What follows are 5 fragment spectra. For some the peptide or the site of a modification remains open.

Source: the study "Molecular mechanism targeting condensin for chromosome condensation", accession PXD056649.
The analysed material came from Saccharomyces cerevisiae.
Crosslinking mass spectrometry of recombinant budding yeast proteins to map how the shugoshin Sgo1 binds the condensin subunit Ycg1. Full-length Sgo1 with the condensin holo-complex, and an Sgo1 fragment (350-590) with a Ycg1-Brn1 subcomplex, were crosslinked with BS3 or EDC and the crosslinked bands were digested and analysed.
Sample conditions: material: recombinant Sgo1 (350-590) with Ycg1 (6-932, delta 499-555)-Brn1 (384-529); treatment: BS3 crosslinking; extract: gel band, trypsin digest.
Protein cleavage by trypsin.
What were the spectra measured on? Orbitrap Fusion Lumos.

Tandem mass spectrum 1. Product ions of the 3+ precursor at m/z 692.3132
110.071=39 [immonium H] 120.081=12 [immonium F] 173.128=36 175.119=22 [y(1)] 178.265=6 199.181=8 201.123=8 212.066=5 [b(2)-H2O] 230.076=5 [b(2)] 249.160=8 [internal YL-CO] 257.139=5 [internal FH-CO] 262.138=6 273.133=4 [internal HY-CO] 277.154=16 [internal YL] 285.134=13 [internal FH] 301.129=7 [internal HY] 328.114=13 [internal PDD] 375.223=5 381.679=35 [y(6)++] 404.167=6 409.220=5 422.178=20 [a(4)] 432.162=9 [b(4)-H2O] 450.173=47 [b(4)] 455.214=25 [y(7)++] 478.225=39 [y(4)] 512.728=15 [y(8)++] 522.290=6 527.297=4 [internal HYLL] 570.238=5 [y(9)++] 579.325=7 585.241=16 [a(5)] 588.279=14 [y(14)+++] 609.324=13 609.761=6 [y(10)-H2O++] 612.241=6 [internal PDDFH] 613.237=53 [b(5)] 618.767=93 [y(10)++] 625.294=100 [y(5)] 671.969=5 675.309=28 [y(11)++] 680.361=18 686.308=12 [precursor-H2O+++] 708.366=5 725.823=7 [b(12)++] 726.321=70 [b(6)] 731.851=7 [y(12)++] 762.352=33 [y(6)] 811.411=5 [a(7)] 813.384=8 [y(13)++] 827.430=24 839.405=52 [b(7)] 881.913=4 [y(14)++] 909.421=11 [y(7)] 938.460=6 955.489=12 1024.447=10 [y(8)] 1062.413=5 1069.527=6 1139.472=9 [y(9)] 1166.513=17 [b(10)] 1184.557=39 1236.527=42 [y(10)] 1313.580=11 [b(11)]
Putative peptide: NDT(-h2o)HYLLPDDFHFSTDR
Confidence: likely
Other possibilities: ND(-h2o)THYLLPDDFHFSTDR (unlikely)

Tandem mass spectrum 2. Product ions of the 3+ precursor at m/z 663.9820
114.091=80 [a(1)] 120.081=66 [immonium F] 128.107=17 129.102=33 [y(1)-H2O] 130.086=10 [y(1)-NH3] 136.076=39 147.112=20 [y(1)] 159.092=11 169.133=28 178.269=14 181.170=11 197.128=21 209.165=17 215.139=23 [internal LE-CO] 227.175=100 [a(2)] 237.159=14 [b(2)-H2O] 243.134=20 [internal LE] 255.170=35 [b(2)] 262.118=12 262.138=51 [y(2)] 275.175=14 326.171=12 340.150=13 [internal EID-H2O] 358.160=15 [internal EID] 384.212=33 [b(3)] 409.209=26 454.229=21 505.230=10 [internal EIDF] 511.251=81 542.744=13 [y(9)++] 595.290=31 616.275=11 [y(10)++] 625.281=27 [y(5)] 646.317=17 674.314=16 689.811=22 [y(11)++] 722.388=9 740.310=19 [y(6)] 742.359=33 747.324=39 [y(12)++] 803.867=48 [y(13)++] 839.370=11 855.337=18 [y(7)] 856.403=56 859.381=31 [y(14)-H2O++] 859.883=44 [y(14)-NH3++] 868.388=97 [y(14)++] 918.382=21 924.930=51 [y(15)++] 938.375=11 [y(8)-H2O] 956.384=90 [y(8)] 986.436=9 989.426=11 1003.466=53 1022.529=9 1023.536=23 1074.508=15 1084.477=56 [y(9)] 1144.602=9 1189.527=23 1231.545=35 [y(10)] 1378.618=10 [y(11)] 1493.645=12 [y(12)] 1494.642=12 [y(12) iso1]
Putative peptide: (ac)-VLEIDFFKTDDSFEDK
Confidence: possible
Other possibilities: none found

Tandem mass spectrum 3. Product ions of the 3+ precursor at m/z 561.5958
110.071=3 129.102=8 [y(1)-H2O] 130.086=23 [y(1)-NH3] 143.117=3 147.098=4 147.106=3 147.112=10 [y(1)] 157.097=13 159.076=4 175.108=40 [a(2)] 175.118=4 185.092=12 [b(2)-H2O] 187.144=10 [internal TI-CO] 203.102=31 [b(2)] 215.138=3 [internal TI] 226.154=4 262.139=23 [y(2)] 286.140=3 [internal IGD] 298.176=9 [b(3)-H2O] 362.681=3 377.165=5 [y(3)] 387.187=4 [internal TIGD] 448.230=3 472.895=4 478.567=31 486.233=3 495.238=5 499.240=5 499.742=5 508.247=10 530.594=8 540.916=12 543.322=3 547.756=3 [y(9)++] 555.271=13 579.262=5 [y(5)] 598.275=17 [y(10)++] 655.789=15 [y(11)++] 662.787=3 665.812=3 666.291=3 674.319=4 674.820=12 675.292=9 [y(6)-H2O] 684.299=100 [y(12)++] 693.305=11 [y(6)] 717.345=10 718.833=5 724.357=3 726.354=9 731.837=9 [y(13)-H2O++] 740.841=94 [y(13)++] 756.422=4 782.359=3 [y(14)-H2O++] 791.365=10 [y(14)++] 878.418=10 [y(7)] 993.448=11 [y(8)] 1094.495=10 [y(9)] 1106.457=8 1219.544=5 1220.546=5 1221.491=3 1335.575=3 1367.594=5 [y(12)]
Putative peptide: TTIGDTTDK(cam)NTTDDK
Confidence: probable
Other possibilities: none found

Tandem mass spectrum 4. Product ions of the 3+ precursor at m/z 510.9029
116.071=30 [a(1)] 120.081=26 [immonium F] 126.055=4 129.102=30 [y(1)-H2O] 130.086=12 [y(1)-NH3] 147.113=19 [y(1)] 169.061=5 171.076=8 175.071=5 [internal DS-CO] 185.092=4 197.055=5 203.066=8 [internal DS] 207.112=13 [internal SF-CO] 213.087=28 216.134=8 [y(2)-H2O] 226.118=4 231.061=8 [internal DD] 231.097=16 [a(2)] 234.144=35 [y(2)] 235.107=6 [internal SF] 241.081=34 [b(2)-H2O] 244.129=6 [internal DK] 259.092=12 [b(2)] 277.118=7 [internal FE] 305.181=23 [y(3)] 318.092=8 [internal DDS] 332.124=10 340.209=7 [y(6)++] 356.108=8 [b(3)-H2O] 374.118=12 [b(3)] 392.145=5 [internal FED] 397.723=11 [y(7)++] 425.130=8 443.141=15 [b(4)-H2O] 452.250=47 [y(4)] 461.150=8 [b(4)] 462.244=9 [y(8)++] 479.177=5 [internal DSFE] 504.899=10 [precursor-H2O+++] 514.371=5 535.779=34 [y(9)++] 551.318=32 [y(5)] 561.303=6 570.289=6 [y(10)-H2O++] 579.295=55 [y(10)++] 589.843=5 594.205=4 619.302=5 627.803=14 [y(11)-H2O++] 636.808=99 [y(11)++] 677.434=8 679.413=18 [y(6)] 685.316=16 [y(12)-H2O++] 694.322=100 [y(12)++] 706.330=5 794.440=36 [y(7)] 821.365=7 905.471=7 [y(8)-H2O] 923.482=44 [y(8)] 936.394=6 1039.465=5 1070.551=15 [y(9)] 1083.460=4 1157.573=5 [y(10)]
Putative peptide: (ac)-TDDSFEDKVFASK
Confidence: likely
Other possibilities: none found

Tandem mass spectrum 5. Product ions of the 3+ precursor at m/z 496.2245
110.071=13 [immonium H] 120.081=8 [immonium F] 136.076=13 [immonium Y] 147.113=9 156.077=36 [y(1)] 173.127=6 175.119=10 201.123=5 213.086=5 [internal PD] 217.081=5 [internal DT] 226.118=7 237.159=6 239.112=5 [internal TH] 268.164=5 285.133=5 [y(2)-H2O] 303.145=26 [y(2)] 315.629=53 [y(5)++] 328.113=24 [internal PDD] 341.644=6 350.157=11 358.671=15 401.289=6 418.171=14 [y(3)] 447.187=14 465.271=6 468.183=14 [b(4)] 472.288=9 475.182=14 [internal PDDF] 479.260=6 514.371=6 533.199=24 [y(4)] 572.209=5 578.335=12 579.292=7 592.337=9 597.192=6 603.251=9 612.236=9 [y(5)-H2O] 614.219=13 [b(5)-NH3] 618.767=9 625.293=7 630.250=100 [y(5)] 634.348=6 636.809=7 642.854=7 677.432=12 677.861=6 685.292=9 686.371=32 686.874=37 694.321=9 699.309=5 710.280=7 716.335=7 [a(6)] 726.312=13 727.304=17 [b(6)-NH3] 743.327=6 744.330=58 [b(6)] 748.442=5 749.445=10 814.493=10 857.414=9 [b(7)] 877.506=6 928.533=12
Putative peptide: NDTHYLLPDDFH
Confidence: confident
Other possibilities: none found